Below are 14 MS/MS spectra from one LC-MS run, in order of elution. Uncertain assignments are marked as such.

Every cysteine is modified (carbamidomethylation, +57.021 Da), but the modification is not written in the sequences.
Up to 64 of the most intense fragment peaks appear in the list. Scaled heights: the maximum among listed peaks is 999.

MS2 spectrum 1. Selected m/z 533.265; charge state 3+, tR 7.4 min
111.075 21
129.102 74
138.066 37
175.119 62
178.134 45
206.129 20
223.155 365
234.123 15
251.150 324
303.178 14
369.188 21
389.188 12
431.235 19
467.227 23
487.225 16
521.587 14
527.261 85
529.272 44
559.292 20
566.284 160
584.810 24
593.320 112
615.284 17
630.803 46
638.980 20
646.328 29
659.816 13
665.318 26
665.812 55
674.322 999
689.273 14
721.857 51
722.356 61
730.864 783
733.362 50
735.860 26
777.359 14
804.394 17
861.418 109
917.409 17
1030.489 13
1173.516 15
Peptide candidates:
#1 HLSENRGASSQQQR | 99%
Fragment assignments: y1 175.119; a2 223.155; b2 251.150; y2 303.178; b6++ 369.188; b7-NH3++ 389.188; y3 431.235; b4 467.227; int(SENR) 487.225; parent-H2O+++ 527.261; y4 559.292; y10++ 566.284; y11++ 630.803; y5 646.328; y12-H2O++ 665.318; y12-NH3++ 665.812; y12++ 674.322; y13-H2O++ 721.857; y13-NH3++ 722.356; y13++ 730.864; y6 733.362; b7-NH3 777.359; y7 804.394; y8 861.418

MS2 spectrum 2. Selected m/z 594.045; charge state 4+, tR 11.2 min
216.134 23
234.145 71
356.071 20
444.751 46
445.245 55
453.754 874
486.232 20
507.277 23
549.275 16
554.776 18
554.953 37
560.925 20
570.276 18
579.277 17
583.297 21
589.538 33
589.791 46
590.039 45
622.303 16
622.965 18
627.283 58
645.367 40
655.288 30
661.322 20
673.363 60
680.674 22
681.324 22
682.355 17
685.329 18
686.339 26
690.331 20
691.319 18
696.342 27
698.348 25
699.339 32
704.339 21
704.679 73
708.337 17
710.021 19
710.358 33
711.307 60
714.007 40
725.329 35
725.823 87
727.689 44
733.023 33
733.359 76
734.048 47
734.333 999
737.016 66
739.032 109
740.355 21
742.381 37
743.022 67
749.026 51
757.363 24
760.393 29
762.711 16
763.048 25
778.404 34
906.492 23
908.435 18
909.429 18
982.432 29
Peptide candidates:
#1 SASAAAHDRDRDVDKRDSSVSK | 99%
Fragment assignments: y2-H2O 216.134; y2 234.145; y8-H2O++ 444.751; y8-NH3++ 445.245; y8++ 453.754; int(DRDV) 486.232; y5 507.277; y14+++ 554.953; parent-H2O++++ 589.538; parent-NH3++++ 589.791; parent-NH3++++ isotope 590.039; y6 622.303; b17+++ 622.965; b12++ 627.283; y18+++ 686.339; y19+++ 710.021; y19+++ isotope 710.358; b8 711.307; b20+++ 714.007; b14-H2O++ 725.329; b14-NH3++ 725.823; b14++ 734.333; y20+++ 739.032; b21+++ 743.022; y7-H2O 760.393; y21+++ 762.711; y21+++ isotope 763.048; y7 778.404; y8 906.492; b10 982.432

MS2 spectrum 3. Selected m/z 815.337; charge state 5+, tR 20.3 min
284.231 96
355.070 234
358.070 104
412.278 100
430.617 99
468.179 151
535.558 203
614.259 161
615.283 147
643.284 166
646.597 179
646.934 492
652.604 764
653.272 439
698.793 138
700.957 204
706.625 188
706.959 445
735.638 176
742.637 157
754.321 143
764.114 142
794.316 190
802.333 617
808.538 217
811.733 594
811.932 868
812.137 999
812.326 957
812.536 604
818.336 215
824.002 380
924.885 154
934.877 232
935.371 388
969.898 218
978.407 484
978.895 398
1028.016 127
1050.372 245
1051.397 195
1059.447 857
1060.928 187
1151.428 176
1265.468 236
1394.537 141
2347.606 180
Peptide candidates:
#1 EENRSCESERTEHSHSPGDSSAPIQNTDCCHSSER | 90%
Fragment assignments: y7++ 468.179; y5 615.283; b16+++ 652.604; y19+++ 706.625; y19+++ isotope 706.959; y20+++ 735.638; b12++ 754.321; y13++ 802.333; parent-H2O^5 811.733; parent-NH3^5 811.932; parent-NH3^5 isotope 812.137; b22+++ 824.002; y16++ 924.885; b15++ 934.877; b15++ isotope 935.371; b16-NH3++ 969.898; b16++ 978.407; y8 1050.372; y19++ 1059.447; y9 1151.428; y10 1265.468

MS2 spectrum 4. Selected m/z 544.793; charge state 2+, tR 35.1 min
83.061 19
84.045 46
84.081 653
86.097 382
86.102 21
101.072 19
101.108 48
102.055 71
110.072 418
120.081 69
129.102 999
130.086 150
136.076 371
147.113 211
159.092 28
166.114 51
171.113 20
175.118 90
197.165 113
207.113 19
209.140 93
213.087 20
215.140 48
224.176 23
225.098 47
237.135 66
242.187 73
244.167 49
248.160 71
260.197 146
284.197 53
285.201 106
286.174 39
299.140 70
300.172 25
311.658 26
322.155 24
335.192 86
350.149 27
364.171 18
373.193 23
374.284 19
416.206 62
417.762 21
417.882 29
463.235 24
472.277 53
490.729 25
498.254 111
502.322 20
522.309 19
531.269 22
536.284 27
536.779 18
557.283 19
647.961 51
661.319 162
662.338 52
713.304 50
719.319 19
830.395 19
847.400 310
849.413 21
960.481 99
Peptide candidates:
#1 KIWYYSTK | 99%
Fragment assignments: immonium K-NH3 84.081; immonium L/I 86.097; a1 101.108; y1-H2O 129.102; y1-NH3 130.086; immonium Y 136.076; y1 147.113; immonium W 159.092; b2-H2O 224.176; b2 242.187; y2 248.160; y5-H2O++ 322.155; y3 335.192; int(IWY) 463.235; y4 498.254; parent-NH3++ 536.284; y5 661.319; y6 847.400; y7 960.481

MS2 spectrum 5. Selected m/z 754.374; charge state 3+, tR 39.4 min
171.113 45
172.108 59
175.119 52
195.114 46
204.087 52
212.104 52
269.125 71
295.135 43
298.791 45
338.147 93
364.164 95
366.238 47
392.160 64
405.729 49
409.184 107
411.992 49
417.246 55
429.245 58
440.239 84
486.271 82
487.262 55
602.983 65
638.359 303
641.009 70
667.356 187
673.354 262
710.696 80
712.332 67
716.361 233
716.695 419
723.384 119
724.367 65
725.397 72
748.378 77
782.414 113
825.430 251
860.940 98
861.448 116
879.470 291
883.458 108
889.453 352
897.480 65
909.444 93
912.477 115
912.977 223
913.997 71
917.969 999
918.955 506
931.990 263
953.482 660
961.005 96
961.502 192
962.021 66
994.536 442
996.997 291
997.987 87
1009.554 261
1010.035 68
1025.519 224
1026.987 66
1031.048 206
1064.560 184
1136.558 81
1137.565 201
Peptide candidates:
#1 GGPGSAGGAGFPREPSPPQAGPGGAK | 90%
Fragment assignments: int(PP) 195.114; b3 212.104; b4 269.125; b5-H2O 338.147; b6-H2O 409.184; y5 429.245; y10++ 440.239; y6 486.271; y24+++ 716.361; y24+++ isotope 716.695; y15++ 723.384; parent-H2O+++ 748.378; y9 782.414; y17++ 825.430; y18++ 860.940; y18++ isotope 861.448; y10 879.470; y19++ 889.453; y20-NH3++ 909.444; y20++ 917.969; y21++ 953.482; y22++ 996.997; y23++ 1025.519

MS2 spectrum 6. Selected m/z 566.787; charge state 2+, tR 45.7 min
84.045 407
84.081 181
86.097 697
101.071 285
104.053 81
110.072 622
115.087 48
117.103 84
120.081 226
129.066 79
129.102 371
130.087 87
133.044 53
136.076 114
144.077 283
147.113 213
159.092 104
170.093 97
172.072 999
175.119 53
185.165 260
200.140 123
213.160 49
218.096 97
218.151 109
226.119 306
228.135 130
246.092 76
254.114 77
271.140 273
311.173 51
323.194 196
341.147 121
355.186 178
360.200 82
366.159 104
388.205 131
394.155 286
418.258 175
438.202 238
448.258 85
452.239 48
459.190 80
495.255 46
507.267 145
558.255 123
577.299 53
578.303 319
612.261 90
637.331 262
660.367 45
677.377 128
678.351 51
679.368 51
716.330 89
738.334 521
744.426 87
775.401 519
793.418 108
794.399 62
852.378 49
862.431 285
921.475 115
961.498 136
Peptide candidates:
#1 [Carbamyl]-QVSPTEMVAK | 99%
Fragment assignments: immonium E-H2O 84.045; immonium K-NH3 84.081; immonium Q 101.071; immonium M 104.053; y1-H2O 129.102; y1-NH3 130.087; a1 144.077; y1 147.113; b1 172.072; y2-H2O 200.140; y2 218.151; b2-NH3 254.114; b2 271.140; b3-NH3 341.147; y7++ 388.205; b4-NH3 438.202; y4 448.258; int(PTEM) 459.190; int(PTEMV) 558.255; y5 577.299; y6 678.351; y7 775.401; y8 862.431; y9 961.498

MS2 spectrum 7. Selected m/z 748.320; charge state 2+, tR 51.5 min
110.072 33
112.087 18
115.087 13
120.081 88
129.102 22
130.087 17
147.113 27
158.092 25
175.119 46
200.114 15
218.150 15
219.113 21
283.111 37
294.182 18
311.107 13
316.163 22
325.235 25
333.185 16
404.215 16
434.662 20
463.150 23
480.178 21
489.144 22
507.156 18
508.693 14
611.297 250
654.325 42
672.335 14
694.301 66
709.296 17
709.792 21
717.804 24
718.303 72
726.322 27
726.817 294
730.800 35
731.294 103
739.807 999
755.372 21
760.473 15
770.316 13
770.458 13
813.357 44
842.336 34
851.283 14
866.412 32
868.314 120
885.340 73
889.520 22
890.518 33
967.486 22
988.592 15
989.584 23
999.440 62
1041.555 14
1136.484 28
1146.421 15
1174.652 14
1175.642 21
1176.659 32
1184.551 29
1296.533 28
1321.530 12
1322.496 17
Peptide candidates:
#1 [Carbamyl]-RCHWSDMFTGR | 99%
Fragment assignments: immonium H 110.072; immonium R-NH3 112.087; immonium F 120.081; y1-NH3 158.092; y1 175.119; b1 200.114; y3-NH3 316.163; y3 333.185; b6-NH3++ 434.662; b3-NH3 480.178; b7++ 508.693; y5 611.297; y6-NH3 709.296; y6 726.322; parent-NH3++ 739.807; b5 770.316; y7 813.357; b6-NH3 868.314; b6 885.340; y8 999.440; y9 1136.484; b8-NH3 1146.421; y10 1296.533; b10 1321.530

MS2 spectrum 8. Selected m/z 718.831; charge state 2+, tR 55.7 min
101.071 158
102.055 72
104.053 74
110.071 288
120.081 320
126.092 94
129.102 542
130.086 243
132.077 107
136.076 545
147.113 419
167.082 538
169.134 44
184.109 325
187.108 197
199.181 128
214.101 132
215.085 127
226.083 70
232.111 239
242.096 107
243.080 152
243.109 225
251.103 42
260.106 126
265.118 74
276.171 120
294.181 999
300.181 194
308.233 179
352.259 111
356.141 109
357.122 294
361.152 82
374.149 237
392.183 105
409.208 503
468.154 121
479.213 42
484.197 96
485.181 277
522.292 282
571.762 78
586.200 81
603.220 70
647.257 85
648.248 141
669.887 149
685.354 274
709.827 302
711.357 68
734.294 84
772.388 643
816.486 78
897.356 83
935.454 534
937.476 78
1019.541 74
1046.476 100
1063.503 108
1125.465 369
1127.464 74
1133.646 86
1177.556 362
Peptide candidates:
#1 QMNQYSYIDFK | 99%
Fragment assignments: a1 101.071; immonium M 104.053; immonium F 120.081; y1-H2O 129.102; y1-NH3 130.086; immonium Y 136.076; y1 147.113; a2 232.111; b2-H2O 242.096; b2-NH3 243.080; int(NQ) 243.109; int(YS) 251.103; b2 260.106; y2-H2O 276.171; y2 294.181; b3-H2O 356.141; b3-NH3 357.122; b3 374.149; y3-NH3 392.183; y3 409.208; int(SYID) 479.213; b4-H2O 484.197; b4-NH3 485.181; y4 522.292; b5-H2O 647.257; b5-NH3 648.248; y5 685.354; parent-H2O++ 709.827; b6-H2O 734.294; y6 772.388; b7-H2O 897.356; y7 935.454; y8-NH3 1046.476; y8 1063.503; b9-H2O 1125.465; y9 1177.556

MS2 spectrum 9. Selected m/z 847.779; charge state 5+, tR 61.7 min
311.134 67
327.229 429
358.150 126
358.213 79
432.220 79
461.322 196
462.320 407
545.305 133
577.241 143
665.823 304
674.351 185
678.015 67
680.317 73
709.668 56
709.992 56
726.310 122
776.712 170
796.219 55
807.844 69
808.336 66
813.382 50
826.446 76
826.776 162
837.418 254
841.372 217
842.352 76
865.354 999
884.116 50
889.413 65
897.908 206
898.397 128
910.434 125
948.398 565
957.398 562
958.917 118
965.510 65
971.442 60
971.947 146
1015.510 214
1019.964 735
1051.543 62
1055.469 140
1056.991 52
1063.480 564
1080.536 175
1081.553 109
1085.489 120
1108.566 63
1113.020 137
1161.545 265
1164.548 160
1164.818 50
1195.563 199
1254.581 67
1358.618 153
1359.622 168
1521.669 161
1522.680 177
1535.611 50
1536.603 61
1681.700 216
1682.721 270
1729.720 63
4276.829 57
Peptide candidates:
#1 GHYGHECPEREVYDPSPVSPFICYYDDKYEIQER | 99%
Fragment assignments: b3 358.150; int(PFI) 358.213; y3 432.220; y4 545.305; b14+++ 577.241; y5 674.351; y15+++ 680.317; b12++ 726.310; b13++ 807.844; y6 837.418; y12++ 841.372; b14++ 865.354; y13++ 897.908; b16-H2O++ 948.398; b16++ 957.398; y7 965.510; y14++ 971.442; y15++ 1019.964; b18++ 1055.469; y16++ 1063.480; y8 1080.536; y17++ 1113.020; y18++ 1161.545; y9 1195.563; y10 1358.618; y10 isotope 1359.622; y11 1521.669; y11 isotope 1522.680; y12 1681.700; b14 1729.720

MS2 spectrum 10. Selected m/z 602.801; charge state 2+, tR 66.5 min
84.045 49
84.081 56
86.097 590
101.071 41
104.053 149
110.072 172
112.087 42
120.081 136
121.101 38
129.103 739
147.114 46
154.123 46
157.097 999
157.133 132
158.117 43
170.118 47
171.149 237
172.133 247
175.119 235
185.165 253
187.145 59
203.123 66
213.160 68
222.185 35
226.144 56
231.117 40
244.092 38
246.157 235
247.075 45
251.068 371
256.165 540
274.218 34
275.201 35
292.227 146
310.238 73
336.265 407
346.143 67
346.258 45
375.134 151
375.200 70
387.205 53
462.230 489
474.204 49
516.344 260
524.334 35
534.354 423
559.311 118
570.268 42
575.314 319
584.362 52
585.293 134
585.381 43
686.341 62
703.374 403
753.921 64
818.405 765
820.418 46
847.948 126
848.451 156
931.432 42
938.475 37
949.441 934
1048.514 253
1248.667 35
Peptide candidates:
#1 [Carbamyl]-LVMDQISEAR | 99%
Fragment assignments: immonium E-H2O 84.045; immonium L/I 86.097; immonium Q 101.071; immonium M 104.053; immonium R-NH3 112.087; a1 129.103; b1 157.097; y1 175.119; int(VM-CO) 203.123; int(VM) 231.117; int(DQ) 244.092; y2 246.157; int(MD) 247.075; b2 256.165; int(VMD) 346.143; int(MDQ) 375.134; y3 375.200; b3 387.205; y4 462.230; int(VMDQ) 474.204; y5 575.314; y6-NH3 686.341; y6 703.374; y7 818.405; y8-H2O 931.432; y8 949.441; y9 1048.514

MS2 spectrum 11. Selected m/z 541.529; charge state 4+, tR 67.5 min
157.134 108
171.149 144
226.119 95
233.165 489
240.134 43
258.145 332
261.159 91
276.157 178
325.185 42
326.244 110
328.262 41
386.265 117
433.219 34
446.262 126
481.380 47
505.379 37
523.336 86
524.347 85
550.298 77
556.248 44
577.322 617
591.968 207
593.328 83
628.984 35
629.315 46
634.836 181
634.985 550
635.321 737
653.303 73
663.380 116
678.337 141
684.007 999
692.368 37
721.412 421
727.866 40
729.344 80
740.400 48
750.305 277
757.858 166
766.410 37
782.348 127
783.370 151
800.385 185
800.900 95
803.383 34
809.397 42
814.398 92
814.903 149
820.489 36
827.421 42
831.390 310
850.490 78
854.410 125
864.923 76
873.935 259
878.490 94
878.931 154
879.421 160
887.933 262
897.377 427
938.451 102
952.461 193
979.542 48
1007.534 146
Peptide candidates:
#1 LFERYGEN[Deamidated]GRLSFFGLEK | 99%
Fragment assignments: a2 233.165; y2-H2O 258.145; b2 261.159; y2 276.157; int(FER) 433.219; y4 446.262; y10++ 577.322; y15+++ 591.968; y5 593.328; y11++ 634.836; y16+++ 634.985; y16+++ isotope 635.321; y17+++ 684.007; y13++ 727.866; y6 740.400; y14-H2O++ 800.385; y14++ 809.397; y7 827.421; b15-H2O++ 878.931; b15-NH3++ 879.421; b15++ 887.933

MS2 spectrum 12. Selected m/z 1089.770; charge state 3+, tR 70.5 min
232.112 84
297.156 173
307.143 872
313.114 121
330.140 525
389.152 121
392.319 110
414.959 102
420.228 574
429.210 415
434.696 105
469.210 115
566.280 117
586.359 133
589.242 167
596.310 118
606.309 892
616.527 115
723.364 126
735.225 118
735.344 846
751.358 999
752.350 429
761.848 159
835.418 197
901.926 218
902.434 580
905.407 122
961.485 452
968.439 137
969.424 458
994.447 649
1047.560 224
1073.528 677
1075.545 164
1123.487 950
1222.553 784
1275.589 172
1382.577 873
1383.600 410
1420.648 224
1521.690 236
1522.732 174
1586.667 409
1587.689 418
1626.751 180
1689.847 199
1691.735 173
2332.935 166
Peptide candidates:
#1 SNQVCTSCEDNAEAN[Deamidated]GFCVECVEWLCK | 50%
#2 SNQVCTSCEDNAEANGFCVECVEWLCK selected as M+1 | 25%
#3 SNQVCTSCEDN[Deamidated]AEANGFCVECVEWLCK | 10%
Fragment assignments (first sequence): y2 307.143; b3-NH3 313.114; b3 330.140; y3 420.228; b4 429.210; b5 589.242; y4 606.309; y5 735.344; y7 994.447; y8 1123.487; y9 1222.553; y10 1382.577; y12 1586.667

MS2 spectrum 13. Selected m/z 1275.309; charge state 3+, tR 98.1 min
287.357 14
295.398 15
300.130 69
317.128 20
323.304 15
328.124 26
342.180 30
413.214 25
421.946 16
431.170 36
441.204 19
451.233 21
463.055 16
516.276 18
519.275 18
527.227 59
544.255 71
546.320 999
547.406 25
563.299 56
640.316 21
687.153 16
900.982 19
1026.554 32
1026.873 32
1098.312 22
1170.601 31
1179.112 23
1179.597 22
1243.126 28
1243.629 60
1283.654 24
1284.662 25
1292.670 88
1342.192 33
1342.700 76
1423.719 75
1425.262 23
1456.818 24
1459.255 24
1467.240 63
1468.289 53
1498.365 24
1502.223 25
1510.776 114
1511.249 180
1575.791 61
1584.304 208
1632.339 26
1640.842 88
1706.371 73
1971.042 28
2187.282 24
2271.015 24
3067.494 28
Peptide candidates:
#1 INNAMIFSSYVVEQQEGLNTESQTLREILNSAPK | 90%
Fragment assignments: int(NNA) 300.130; int(NAM) 317.128; b3 342.180; b4 413.214; int(NNAM) 431.170; y5 516.276; b5-NH3 527.227; b5 544.255; b6-NH3 640.316; y16++ 900.982; y22++ 1243.126; y22++ isotope 1243.629; y23-H2O++ 1283.654; y23++ 1292.670; y24++ 1342.192; y24++ isotope 1342.700; y25++ 1423.719; y13 1456.818; y26++ 1467.240; y27-NH3++ 1502.223; y27++ 1510.776; y28-NH3++ 1575.791; y28++ 1584.304; y29-NH3++ 1632.339; y29++ 1640.842; y30++ 1706.371; y18 1971.042

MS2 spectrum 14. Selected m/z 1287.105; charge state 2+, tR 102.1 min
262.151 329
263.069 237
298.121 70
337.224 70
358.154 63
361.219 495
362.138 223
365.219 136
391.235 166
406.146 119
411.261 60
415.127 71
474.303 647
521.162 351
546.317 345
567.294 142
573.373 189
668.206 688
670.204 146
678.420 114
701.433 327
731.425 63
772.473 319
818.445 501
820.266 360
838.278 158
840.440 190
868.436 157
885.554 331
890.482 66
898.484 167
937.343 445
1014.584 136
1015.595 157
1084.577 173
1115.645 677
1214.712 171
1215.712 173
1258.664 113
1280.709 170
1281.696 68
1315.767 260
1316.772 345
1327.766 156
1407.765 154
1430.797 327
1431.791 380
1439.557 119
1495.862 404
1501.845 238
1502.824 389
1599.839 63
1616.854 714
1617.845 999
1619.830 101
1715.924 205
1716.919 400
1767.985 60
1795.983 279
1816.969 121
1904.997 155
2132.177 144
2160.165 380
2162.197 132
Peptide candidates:
#1 CYVDMSTVDADTVTELAQVIVSR selected as M+1 | 90%
Fragment assignments: y2 262.151; y3 361.219; y4 474.303; y5 573.373; y6 701.433; y7 772.473; y8 885.554; y10 1115.645; y11 1214.712; y11 isotope 1215.712; y12 1315.767; y12 isotope 1316.772; y13 1430.797; y13 isotope 1431.791; y15-NH3 1599.839; y15 1616.854; y15 isotope 1617.845; y16 1715.924; y16 isotope 1716.919; y17 1816.969

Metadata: The material is from Homo sapiens. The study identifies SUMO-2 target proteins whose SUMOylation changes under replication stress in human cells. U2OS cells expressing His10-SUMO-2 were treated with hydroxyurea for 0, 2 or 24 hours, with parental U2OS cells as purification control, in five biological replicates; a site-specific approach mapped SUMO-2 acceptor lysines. Digestion: trypsin. Ions fragmented via HCD.